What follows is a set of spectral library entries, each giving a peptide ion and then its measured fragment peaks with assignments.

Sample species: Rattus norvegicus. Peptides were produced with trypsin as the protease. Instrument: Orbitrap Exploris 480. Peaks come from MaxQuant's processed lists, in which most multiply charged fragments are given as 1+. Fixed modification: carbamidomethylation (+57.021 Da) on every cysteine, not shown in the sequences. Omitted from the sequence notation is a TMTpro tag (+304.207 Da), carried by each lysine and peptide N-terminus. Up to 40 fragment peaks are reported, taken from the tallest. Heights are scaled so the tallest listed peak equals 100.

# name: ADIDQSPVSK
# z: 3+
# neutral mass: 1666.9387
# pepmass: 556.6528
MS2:
136.075[10%]
169.133[42%] int PV-CO
175.119[12%]
185.092[5%] int SP
197.128[14%] int PV
198.087[6%]
227.081[16%]
229.118[6%] int DI
230.170[11%]
232.176[5%]
244.092[8%] int DQ
305.214[16%] tag ion
322.187[74%]
376.251[11%] b1
388.287[7%]
418.297[7%]
437.214[13%]
451.319[28%] y1
458.736[6%]
489.334[5%]
491.277[66%] b2
538.351[100%] y2
604.361[42%] b3
637.419[31%] y3
672.399[8%]
675.397[4%]
719.388[54%] b4
724.373[5%]
734.471[48%] y4
736.412[6%]
790.424[6%]
791.427[10%]
847.446[19%] b5
853.417[9%]
916.467[15%] b6-H2O
934.480[8%] b6
952.469[6%]
953.474[8%]
955.481[9%]
956.482[28%]
Assignment confidence: 99%